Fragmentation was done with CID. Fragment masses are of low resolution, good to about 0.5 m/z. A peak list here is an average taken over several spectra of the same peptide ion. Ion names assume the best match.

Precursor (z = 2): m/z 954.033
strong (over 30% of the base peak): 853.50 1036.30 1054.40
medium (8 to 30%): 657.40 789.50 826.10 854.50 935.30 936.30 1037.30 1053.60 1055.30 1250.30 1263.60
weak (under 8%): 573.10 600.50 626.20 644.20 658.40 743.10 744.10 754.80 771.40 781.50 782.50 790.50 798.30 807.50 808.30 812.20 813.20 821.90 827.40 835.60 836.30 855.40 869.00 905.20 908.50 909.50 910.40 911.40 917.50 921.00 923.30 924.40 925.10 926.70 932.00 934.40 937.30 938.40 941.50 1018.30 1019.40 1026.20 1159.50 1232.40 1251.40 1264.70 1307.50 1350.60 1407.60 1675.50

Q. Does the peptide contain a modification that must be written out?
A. No, none to report.

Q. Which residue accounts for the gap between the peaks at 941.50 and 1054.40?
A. The observed gap, 112.90, agrees with the residue mass of leucine or isoleucine (L/I), 113.08.

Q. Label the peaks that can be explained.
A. [(657.40, "y(7)"), (853.50, "y(9) +PV"), (1053.60, "y(11) +SI"), (1263.60, "y(13) +PI"), (1407.60, "y(15) +GS"), (869.00, "y(18)(2+) +IDT"), (644.20, "b(7)"), (941.50, "b(10) +PIS"), (1054.40, "b(11) +I"), (1307.50, "b(14) +PVG"), (626.20, "b(7)-H2O"), (923.30, "b(10)-H2O"), (658.40, "y(7) isotope"), (1055.30, "b(11) isotope"), (1264.70, "y(13) isotope")]

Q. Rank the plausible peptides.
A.
1) AVIDTGSPISIPVGPGTLGR (0.99)

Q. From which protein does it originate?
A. ATP synthase subunit beta, mitochondrial (atp2, P22068), residues 121 to 140.

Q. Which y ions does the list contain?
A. y7, y9, y11, y13, y15 and y18.